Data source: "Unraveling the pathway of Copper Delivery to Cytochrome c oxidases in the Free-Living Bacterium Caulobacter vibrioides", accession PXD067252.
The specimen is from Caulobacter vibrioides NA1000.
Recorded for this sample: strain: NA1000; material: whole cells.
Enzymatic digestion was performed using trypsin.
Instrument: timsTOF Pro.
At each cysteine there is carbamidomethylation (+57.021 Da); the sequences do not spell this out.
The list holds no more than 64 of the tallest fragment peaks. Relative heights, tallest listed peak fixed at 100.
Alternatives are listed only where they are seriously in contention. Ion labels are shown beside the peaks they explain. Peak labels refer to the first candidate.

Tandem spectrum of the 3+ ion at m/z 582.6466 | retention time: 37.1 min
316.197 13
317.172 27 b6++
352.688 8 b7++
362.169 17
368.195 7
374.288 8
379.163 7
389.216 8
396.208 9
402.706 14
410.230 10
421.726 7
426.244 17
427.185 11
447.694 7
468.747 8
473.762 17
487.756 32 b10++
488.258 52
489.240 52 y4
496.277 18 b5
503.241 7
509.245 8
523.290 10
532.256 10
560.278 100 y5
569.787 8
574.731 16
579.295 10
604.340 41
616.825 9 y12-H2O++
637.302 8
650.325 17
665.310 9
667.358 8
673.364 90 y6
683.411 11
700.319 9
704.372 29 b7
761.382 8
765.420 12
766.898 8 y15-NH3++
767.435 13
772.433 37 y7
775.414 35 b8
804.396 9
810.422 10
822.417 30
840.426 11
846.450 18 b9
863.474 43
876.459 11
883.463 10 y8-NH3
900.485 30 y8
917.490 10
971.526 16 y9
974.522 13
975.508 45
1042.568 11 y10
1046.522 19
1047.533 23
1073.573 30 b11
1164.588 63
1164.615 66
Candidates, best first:
#1 PVIDAHAAAQVLAAQDR	confident
PTMs: none
Molecular formula: C75H124N24O24
Calculated mass: 1744.9220 Da
Mass error: -2.3 ppm
Matched intensity: 42%
Bond coverage: 9 of 16
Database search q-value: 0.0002
Taxon: Caulobacter vibrioides
Peptide ends: one end was not made by the enzyme
Order not fixed by the main ion series: P1-A5, A14-R17